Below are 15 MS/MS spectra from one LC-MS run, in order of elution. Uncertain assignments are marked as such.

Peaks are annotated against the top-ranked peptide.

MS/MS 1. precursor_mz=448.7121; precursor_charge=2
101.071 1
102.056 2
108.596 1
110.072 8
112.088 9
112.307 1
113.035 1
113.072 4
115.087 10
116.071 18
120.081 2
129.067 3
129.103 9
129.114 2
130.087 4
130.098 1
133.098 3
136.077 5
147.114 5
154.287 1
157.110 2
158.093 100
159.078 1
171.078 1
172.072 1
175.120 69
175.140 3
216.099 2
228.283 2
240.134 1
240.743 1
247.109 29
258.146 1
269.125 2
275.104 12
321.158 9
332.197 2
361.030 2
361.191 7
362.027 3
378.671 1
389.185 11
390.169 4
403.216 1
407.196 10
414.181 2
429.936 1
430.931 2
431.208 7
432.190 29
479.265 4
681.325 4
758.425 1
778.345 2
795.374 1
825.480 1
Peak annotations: 147.114 [y1]; 332.197 [y3]; 479.265 [y4]; 240.134 [y4++]; 681.325 [y6]; 795.374 [y7]; 216.099 [b2]; 129.103 [y1-H2O]; 130.087 [y1-NH3]; 258.146 [y2-NH3]; 778.345 [y7-NH3]; 389.185 [y7-H2O++]; 101.071 [imm(Q)]; 120.081 [imm(F)]
Likeliest peptide: TNSDFGQK
Probability correct: 0.75

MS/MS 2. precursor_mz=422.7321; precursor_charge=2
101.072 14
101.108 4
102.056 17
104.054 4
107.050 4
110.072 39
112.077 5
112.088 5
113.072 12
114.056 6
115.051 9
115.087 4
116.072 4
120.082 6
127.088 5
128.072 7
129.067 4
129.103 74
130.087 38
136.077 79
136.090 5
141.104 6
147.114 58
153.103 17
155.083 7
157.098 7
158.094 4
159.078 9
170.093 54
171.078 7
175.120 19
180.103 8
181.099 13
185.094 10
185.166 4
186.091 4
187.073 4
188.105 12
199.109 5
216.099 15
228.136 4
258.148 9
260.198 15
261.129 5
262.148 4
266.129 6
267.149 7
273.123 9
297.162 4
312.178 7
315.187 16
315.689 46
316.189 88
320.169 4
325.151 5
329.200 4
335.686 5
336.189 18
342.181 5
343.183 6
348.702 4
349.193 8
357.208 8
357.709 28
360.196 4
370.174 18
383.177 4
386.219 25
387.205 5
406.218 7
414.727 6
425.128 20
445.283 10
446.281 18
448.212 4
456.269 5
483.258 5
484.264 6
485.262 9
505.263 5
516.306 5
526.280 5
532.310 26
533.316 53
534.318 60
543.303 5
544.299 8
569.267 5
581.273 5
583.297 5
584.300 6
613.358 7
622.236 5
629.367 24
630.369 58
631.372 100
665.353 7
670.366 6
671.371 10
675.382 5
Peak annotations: 147.114 [y1]; 260.198 [y2]; 445.283 [y4]; 532.310 [y5]; 629.367 [y6]; 315.187 [y6++]; 115.051 [b2]; 216.099 [b3]; 129.103 [y1-H2O]; 130.087 [y1-NH3]; 258.148 [y5-NH3++]; 188.105 [a3]; 101.072 [imm(Q)]; 101.108 [imm(K)]
Likeliest peptide: GGTPSGQLK
Probability correct: 0.80

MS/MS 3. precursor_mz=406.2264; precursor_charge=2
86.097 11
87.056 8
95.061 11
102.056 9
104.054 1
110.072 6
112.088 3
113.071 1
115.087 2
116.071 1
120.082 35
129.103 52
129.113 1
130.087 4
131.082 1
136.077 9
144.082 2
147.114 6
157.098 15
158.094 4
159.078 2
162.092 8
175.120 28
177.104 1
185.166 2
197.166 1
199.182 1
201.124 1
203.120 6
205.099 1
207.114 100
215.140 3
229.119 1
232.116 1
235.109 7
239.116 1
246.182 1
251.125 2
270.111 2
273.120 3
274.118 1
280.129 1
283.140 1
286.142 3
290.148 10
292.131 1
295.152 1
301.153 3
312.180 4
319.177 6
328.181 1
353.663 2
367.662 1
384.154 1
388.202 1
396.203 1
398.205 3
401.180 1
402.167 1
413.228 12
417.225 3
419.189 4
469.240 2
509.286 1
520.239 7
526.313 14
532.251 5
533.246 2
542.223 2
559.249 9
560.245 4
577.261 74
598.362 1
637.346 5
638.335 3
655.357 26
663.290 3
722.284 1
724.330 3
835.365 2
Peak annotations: 175.120 [y1]; 312.180 [y2]; 413.228 [y3]; 526.313 [y4]; 655.357 [y5]; 328.181 [y5++]; 157.098 [b2]; 286.142 [b3]; 158.094 [y1-NH3]; 295.152 [y2-NH3]; 396.203 [y3-NH3]; 509.286 [y4-NH3]; 637.346 [y5-H2O]; 638.335 [y5-NH3]; 319.177 [y5-H2O++]; 129.103 [a2]; 86.097 [imm(L/I)]; 102.056 [imm(E)]; 110.072 [imm(H)]; 112.088 [imm(R-NH3)]; 129.113 [imm(R)]
Likeliest peptide: GVELTHR
Probability correct: 0.85
Matched intensity: 35%; Bond coverage: 5 of 6; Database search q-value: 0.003; From protein: Luciferin 4-monooxygenase (101747041, A0A8R1WI92); Protein's organism: Bombyx mori

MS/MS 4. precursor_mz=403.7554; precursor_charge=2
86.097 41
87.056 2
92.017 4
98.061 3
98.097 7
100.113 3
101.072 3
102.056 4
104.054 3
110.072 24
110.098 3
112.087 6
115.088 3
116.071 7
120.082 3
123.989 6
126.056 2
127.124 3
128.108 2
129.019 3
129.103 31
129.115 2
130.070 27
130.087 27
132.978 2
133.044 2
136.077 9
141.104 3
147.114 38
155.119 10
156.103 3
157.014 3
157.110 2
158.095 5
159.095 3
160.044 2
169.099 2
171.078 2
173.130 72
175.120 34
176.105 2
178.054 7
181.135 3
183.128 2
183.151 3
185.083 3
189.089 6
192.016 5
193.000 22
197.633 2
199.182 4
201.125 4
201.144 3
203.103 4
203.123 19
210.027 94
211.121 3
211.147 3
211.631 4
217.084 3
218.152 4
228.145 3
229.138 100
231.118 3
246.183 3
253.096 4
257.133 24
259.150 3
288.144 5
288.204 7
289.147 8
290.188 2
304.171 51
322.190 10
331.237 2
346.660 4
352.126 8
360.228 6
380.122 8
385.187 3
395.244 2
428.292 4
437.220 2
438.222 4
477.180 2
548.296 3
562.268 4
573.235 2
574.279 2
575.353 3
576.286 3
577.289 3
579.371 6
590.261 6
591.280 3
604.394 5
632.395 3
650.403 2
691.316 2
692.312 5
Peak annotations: 175.120 [y1]; 288.204 [y2]; 579.371 [y5]; 290.188 [y5++]; 650.403 [y6]; 228.145 [b2]; 211.631 [b4++]; 632.395 [b6]; 157.110 [y1-H2O]; 158.095 [y1-NH3]; 211.121 [b2-NH3]; 129.115 [a1]; 604.394 [a6]; 395.244 [precursor-NH3++]; 86.097 [imm(L/I)]; 112.087 [imm(R-NH3)]
Likeliest peptide: RAPPPLR
Probability correct: 0.45

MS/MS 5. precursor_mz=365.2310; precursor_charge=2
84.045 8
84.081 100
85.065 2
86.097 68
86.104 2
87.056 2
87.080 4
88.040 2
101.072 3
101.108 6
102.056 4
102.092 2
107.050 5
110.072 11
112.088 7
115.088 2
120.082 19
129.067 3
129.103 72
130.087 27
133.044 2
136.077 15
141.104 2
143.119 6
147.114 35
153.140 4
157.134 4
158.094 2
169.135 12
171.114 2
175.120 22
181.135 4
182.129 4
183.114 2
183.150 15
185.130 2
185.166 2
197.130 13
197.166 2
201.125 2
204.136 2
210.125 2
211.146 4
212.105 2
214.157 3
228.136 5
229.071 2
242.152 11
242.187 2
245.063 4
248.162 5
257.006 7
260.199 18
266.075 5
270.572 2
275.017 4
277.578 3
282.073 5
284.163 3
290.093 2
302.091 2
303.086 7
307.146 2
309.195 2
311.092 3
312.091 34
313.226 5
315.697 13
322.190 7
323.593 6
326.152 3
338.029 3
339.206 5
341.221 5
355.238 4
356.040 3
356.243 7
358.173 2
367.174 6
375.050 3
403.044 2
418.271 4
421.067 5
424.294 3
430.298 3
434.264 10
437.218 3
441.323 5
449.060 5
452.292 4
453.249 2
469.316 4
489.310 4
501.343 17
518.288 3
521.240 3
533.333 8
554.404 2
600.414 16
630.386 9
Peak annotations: 147.114 [y1]; 248.162 [y2]; 434.264 [y4]; 533.333 [y5]; 630.386 [y6]; 315.697 [y6++]; 197.130 [b2]; 129.103 [y1-H2O]; 130.087 [y1-NH3]; 169.135 [a2]; 84.081 [imm(K-NH3)]; 101.108 [imm(K)]
Likeliest peptide: VPVSVTK
Probability correct: 0.70

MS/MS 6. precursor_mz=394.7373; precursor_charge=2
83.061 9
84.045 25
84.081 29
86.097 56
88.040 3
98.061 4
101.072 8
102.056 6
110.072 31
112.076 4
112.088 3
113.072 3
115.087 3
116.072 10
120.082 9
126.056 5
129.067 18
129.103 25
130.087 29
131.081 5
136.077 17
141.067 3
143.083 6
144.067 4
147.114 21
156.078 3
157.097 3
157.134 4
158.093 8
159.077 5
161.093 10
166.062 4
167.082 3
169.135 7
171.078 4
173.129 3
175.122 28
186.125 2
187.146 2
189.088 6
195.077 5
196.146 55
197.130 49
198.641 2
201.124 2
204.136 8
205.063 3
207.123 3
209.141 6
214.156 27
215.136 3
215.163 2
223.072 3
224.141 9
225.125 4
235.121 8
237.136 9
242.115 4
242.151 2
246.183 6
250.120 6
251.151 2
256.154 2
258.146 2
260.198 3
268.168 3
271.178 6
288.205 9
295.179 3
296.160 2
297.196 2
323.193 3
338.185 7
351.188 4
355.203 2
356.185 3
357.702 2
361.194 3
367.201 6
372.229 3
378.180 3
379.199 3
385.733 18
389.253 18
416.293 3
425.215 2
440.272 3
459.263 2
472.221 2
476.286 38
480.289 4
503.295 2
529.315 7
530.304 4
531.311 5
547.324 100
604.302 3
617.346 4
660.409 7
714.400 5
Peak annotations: 175.122 [y1]; 288.205 [y2]; 389.253 [y3]; 476.286 [y4]; 547.324 [y5]; 660.409 [y6]; 242.151 [b2]; 158.093 [y1-NH3]; 271.178 [y2-NH3]; 372.229 [y3-NH3]; 459.263 [y4-NH3]; 529.315 [y5-H2O]; 224.141 [b2-H2O]; 225.125 [b2-NH3]; 295.179 [b3-H2O]; 296.160 [b3-NH3]; 101.072 [a1]; 214.156 [a2]; 385.733 [precursor-H2O++]; 84.045 [imm(Q-NH3)]; 86.097 [imm(L/I)]; 112.088 [imm(R-NH3)]
Likeliest peptide: QIASTLR
Probability correct: 0.98
Matched intensity: 40%; Bond coverage: 6 of 6; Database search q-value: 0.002; From protein: T-complex protein 1 subunit epsilon (101743807, A0A8R1WPM8); Protein's organism: Bombyx mori

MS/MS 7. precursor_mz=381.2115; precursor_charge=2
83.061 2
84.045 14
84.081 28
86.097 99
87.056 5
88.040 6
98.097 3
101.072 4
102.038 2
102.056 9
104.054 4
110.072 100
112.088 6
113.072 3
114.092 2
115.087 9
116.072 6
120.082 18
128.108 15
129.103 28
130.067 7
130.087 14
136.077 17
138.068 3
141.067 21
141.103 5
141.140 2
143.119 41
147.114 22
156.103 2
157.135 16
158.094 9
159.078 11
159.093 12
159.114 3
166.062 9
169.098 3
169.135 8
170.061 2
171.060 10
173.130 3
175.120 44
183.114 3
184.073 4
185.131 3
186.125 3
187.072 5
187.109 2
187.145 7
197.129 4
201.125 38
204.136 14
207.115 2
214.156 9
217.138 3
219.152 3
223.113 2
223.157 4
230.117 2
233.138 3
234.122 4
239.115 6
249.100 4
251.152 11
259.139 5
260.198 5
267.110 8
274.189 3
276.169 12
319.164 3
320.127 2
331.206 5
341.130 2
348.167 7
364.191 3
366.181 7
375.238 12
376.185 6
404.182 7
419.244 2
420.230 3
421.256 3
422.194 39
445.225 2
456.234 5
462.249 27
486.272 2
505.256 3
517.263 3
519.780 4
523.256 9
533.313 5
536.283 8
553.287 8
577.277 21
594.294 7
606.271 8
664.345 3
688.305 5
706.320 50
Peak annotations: nothing assigned
Likeliest peptide: unidentified

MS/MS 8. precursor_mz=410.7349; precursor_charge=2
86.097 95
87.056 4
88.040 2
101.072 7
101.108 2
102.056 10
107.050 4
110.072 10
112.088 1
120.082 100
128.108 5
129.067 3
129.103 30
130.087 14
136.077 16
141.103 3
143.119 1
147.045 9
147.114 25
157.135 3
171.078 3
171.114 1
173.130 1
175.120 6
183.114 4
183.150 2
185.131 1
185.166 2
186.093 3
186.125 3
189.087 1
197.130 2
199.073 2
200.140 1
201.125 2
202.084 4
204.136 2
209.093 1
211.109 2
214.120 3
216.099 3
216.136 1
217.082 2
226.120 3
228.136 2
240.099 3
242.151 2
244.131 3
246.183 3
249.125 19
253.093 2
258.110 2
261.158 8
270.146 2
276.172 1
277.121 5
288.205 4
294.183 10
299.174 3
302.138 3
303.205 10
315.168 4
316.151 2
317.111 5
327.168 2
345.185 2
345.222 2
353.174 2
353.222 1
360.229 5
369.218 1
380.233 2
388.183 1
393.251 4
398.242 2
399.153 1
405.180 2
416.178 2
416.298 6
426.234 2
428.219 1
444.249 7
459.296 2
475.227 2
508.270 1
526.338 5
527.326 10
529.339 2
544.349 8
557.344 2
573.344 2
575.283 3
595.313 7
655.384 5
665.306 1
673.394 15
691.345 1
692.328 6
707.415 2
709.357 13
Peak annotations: 147.114 [y1]; 246.183 [y2]; 303.205 [y3]; 544.349 [y5]; 673.394 [y6]; 277.121 [b2]; 405.180 [b3]; 575.283 [b5]; 129.103 [y1-H2O]; 130.087 [y1-NH3]; 527.326 [y5-NH3]; 655.384 [y6-H2O]; 249.125 [a2]; 143.119 [internal-LG-CO]; 171.114 [internal-LG]; 240.099 [internal-EQ-H2O]; 242.151 [internal-QL]; 258.110 [internal-EQ]; 299.174 [internal-QLG]; 398.242 [internal-QLGV]; 428.219 [internal-EQLG]; 86.097 [imm(L/I)]; 101.072 [imm(Q)]; 101.108 [imm(K)]; 102.056 [imm(E)]; 120.082 [imm(F)]
Likeliest peptide: FEQLGVK
Probability correct: 0.85
Matched intensity: 61%; Bond coverage: 6 of 6; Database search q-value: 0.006; From protein: Lactoylglutathione lyase (101743580, A0A8R2ANI6); Protein's organism: Bombyx mori
Looks chimeric with: KSEVITNVVNK, 3+, precursor 410.91. Ions: 216.136 [b2]; 261.158 [y2]; 360.229 [y3]; 444.249 [b4]; 459.296 [y4]; 573.344 [y5]

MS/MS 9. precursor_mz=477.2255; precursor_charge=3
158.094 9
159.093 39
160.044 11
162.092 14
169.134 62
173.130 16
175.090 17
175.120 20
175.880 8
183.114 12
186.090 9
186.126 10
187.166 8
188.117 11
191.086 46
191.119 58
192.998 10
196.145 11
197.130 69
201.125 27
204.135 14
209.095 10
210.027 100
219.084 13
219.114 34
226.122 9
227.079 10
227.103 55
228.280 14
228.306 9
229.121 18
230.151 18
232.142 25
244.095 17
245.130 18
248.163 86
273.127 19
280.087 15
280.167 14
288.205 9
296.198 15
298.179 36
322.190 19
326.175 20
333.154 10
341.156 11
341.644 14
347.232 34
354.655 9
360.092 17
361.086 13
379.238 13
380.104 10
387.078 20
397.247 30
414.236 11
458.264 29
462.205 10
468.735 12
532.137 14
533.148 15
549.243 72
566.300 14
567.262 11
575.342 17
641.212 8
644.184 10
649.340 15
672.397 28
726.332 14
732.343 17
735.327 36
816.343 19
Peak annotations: nothing assigned
Likeliest peptide: unknown

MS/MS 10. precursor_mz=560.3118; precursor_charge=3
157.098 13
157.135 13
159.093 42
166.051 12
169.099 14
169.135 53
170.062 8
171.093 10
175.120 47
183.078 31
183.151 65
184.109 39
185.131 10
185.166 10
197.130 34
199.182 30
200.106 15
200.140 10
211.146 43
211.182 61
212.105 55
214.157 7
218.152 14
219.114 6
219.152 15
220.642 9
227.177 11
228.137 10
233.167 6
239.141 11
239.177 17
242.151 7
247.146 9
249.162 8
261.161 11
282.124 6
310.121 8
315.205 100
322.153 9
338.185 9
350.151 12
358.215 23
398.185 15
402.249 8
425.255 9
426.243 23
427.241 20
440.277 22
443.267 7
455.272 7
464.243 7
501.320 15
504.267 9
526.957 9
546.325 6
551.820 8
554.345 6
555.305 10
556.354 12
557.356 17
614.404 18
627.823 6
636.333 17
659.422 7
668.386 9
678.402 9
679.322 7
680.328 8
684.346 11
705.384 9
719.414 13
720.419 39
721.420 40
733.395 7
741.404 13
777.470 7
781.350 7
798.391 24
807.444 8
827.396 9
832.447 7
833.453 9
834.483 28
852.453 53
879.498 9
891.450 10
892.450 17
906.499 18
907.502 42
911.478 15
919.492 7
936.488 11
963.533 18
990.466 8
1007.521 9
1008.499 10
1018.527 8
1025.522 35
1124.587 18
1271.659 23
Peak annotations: nothing assigned
Likeliest peptide: unassigned

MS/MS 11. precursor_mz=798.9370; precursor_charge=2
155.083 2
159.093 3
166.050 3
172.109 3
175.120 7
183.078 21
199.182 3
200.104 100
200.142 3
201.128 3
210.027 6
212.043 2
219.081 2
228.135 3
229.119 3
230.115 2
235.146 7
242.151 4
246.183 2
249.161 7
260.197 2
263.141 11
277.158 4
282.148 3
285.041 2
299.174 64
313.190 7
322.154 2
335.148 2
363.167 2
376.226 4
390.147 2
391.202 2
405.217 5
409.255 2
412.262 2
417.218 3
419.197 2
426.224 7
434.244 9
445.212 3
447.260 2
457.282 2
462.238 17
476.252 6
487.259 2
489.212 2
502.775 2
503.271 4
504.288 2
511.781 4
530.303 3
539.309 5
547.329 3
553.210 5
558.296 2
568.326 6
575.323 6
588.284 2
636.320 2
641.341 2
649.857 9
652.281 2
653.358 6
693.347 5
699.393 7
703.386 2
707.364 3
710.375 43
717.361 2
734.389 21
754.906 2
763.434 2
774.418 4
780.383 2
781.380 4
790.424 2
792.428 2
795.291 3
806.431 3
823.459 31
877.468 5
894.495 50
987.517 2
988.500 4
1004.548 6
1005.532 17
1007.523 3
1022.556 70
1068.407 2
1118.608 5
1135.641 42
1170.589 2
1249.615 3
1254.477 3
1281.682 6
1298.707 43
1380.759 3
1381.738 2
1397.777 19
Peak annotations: nothing assigned
Likeliest peptide: unknown

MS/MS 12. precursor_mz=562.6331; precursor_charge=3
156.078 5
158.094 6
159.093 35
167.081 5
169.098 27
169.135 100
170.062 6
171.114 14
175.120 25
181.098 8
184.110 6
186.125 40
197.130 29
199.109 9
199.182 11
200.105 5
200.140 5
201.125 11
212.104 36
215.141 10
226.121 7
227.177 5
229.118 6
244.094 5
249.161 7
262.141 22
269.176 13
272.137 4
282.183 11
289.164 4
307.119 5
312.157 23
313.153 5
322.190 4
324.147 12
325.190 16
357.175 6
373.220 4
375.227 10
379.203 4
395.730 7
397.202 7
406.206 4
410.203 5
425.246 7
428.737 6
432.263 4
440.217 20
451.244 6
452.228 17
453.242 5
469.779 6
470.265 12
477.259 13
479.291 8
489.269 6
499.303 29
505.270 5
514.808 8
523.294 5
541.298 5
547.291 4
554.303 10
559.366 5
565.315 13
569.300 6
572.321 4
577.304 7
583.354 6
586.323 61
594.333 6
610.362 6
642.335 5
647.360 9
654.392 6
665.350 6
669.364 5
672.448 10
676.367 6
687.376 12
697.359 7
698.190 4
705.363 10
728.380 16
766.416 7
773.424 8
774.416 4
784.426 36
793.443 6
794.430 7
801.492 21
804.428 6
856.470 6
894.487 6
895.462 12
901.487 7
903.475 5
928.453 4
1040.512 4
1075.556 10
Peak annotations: 175.120 [y1]; 479.291 [y8++]; 514.808 [y9++]; 572.321 [y10++]; 665.350 [y12++]; 171.114 [b2]; 158.094 [y1-NH3]; 159.093 [imm(W)]
Likeliest peptide: VAWADDAPGVLYRPR
Probability correct: 0.75

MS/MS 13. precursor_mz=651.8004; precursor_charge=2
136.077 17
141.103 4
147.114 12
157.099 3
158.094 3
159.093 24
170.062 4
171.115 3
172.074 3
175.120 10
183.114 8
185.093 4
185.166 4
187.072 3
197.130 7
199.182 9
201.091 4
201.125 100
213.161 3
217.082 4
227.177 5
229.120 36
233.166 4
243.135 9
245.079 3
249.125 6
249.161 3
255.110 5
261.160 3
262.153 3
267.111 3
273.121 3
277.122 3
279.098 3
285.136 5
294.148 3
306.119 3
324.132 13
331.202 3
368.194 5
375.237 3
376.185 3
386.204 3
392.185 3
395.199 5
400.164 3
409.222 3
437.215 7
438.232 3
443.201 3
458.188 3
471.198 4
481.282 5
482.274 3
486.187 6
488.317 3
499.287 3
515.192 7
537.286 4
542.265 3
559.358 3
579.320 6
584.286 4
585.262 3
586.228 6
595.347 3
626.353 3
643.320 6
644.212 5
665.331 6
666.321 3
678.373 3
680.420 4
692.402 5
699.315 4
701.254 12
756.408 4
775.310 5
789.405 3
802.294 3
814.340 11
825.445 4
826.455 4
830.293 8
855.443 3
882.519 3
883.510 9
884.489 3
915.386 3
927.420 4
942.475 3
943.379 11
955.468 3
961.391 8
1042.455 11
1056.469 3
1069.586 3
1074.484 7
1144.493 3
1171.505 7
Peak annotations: 961.391 [y8]; 1074.484 [y9]; 229.120 [b2]; 665.331 [b6]; 927.420 [b8]; 1042.455 [b9]; 1171.505 [b10]; 243.135 [y2-H2O]; 943.379 [y8-H2O]; 1056.469 [y9-H2O]; 201.125 [a2]; 306.119 [internal-GEH-H2O]; 324.132 [internal-GEH]; 400.164 [internal-HFD]; 437.215 [internal-LGEH]; 515.192 [internal-HFDD]
Likeliest peptide: DLLGEHFDDEL
Probability correct: 0.85
Matched intensity: 38%; Bond coverage: 6 of 10; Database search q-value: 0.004

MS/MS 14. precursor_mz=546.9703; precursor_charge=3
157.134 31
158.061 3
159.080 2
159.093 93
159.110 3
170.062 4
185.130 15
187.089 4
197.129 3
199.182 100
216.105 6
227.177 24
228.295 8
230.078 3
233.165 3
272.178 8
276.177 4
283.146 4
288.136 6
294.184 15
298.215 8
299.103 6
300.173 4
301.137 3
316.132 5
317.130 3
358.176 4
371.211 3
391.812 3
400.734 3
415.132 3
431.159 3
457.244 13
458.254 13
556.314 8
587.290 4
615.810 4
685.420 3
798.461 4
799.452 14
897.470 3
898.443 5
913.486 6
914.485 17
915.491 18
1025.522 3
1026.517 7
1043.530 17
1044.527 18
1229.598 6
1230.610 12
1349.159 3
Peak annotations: nothing assigned
Likeliest peptide: none found

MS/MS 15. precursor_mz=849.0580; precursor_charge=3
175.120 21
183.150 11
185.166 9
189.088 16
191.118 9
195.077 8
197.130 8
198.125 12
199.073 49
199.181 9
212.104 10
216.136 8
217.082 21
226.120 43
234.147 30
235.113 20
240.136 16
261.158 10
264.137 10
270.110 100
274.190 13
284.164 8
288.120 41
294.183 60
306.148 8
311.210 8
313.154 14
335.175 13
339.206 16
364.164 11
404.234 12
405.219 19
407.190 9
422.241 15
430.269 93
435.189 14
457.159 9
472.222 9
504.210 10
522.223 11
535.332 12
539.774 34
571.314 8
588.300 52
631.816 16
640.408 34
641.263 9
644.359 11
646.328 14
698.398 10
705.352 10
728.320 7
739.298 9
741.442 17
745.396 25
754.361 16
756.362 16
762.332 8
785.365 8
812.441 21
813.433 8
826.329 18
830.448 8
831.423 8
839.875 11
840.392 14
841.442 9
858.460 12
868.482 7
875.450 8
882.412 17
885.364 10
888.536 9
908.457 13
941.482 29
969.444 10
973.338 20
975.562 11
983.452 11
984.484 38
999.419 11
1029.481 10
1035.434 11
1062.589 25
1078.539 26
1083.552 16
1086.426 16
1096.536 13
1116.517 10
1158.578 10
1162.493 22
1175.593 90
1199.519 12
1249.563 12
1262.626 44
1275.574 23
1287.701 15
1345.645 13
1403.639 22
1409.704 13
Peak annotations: 261.158 [y2]; 739.298 [y6]; 826.329 [y7]; 756.362 [b6]; 984.484 [b8]; 1083.552 [b9]; 1345.645 [b11]; 762.332 [y7-CH4SO]; 313.154 [b5-NH3++]
Likeliest peptide: NRIEENIDVFDFNLSSEDM(ox)NK
Probability correct: 0.70

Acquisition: The sample comes from Bombyx mori. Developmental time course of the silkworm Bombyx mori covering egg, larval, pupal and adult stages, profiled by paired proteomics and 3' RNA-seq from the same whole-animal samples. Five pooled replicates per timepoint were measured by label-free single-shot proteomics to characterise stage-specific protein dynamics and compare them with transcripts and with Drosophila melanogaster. Sample conditions: material: whole animal; time: egg, freshly laid (white); stage: egg. Digested with trypsin. Measured on Orbitrap Exploris 480 (HCD).